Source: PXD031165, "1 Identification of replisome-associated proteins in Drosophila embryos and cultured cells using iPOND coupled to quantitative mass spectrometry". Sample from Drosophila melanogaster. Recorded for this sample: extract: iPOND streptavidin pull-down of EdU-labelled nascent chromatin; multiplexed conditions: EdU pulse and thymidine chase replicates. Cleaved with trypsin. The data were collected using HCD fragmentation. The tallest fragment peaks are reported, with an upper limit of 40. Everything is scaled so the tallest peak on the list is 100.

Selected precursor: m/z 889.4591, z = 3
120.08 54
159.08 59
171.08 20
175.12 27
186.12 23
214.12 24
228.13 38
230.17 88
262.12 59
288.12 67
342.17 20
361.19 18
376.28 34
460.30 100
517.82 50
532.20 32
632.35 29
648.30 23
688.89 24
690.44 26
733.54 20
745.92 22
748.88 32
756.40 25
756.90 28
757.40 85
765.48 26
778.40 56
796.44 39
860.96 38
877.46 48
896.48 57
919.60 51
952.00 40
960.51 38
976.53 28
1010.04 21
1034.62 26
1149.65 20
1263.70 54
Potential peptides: {"TGEFNVVQAETNINDDGEK[+229.1629]K[+229.1629]": "firm"}
Modified residues: a TMT 6/10/11-plex tag on K19 and a TMT 6/10/11-plex tag on K20; Elemental formula: C108[13C]8H186N28[15N]2O41; Theoretical neutral mass: 2665.3601 Da; Precursor error: -1.7 ppm; Intensity explained: 73%; Cleavages seen: 15 of 19; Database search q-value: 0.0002; Protein: GEO09167p1 (Nph, Q9VAC4); Species: Drosophila melanogaster; Measured neutral mass: 2665.355 Da; Order not fixed by the main ion series: T1-G2, F4-V6, G17-E18
Peak annotations: 120.08 (F immonium), 159.08 (b2), 186.12 (int. NV-CO), 214.12 (int. NV), 228.13 (int. VQ), 230.17 (whole tag), 262.12 (int. FN), 288.12 (b3), 361.19 (int. FNV), 376.28 (y1), 460.30 (y4²⁺), 517.82 (y5²⁺), 532.20 (b5-NH3), 632.35 (y7²⁺), 648.30 (b6), 688.89 (y8²⁺), 733.54 (y2), 745.92 (y9²⁺), 796.44 (y10²⁺), 860.96 (y11²⁺), 896.48 (y12²⁺), 919.60 (y4), 952.00 (y13-NH3²⁺), 960.51 (y13²⁺), 1010.04 (y14²⁺), 1034.62 (y5), 1149.65 (y6), 1263.70 (y7)